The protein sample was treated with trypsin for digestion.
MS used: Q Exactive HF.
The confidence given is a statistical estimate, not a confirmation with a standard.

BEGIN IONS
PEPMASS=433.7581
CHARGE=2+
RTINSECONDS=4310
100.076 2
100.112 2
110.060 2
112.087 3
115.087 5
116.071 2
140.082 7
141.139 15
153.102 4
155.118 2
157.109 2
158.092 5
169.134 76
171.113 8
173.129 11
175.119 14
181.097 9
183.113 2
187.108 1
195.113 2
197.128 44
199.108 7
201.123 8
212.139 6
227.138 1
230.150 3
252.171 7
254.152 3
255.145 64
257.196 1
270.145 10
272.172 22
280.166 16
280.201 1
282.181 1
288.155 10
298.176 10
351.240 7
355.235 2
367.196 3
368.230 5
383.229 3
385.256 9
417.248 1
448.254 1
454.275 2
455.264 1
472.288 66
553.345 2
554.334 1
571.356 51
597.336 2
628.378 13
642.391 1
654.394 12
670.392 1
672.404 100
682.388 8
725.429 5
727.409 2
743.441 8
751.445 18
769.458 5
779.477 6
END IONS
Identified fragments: {"y1 +R": 175.119, "y3 +PL": 385.256, "y4 +S": 472.288, "y6 +SL": 672.404, "y7 +P": 769.458, "b2 +PP": 195.113, "y1-H2O": 157.109, "y1-NH3": 158.092, "y3-NH3": 368.230, "y4-H2O": 454.275, "y4-NH3": 455.264, "y6-H2O": 654.394, "y7-H2O": 751.445, "a3": 254.152, "SLS-H2O internal": 270.145, "PSL-H2O internal": 280.166, "SLS internal": 288.155, "PSL internal": 298.176, "immonium R-NH3": 112.087}
Sequence: PPSLSPLR
Certainty: likely
Other candidates: none found